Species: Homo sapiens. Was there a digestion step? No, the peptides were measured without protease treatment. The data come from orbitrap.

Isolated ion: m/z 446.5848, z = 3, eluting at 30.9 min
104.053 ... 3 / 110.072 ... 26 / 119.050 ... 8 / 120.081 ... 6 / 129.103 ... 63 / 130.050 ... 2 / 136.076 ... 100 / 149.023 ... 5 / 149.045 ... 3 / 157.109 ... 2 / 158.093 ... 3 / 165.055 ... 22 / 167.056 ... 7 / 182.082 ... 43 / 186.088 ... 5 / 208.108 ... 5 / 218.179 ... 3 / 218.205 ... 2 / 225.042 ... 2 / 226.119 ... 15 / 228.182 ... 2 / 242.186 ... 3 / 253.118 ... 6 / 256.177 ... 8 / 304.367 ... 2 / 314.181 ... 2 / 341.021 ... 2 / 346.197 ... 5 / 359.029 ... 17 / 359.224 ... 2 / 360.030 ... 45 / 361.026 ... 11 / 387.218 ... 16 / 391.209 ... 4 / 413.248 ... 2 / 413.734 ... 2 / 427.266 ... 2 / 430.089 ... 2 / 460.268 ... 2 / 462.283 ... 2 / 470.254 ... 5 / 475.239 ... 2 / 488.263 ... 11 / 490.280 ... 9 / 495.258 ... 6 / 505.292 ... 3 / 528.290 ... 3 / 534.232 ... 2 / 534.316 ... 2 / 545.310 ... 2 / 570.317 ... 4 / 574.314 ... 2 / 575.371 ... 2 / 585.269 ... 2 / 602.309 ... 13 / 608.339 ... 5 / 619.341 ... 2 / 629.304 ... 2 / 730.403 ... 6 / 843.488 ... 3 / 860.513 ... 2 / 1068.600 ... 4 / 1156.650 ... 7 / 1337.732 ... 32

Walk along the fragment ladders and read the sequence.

The precursor's neutral mass is 1336.733 Da, given m/z 446.5848 and charge 3+.

y series, C-terminal residue first, counted from water plus a proton (19.018):
y1 182.082: +163.064 = Y
y2 253.118: +71.036 = A
y4 495.258: +242.140 = possibly E + L/I, or K + N
y5 608.339: +113.081 = L/I
Between the last y ion and the whole peptide (MH+): 729.40 = a gap of unknown composition

The b-ion series, read from the N-terminus, with a start of 1.007 (one proton):
b2 256.177: +255.170 = possibly R + V
b3 387.218: +131.041 = M
b4 488.263: +101.045 = T
b5 602.309: +114.046 = N
b6 730.403: +128.094 = K
b7 843.488: +113.085 = L/I

That gives [255.170 Da]MTNKL[242.140 Da]AY; these steps do not settle the rest. L = Leu or Ile.

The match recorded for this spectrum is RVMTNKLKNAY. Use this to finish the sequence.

- RV: calculated 255.170, observed 255.170
- KN: calculated 242.138, observed 242.140
Whole peptide: calculated 1336.729 Da, measured 1336.733.

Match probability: 99%
Marked peaks: 104.053 [imm(M)] | 120.081 [b2-NH3++] | 136.076 [imm(Y)] | 158.093 [internal NA-CO] | 182.082 [y1] | 186.088 [internal NA] | 228.182 [a2] | 242.186 [internal KL] | 253.118 [y2] | 256.177 [b2] | 314.181 [internal KNA] | 359.224 [a3] | 387.218 [b3] | 413.734 [b7-NH3++] | 427.266 [internal LKNA] | 460.268 [a4] | 470.254 [b4-H2O] | 488.263 [b4] | 495.258 [y4] | 534.316 [b9-H2O++] | 570.317 [b10-NH3++] | 574.314 [a5] | 602.309 [b5] | 608.339 [y5] | 730.403 [b6] | 843.488 [b7] | 1068.600 [b9-NH3] | 1337.732 [precursor]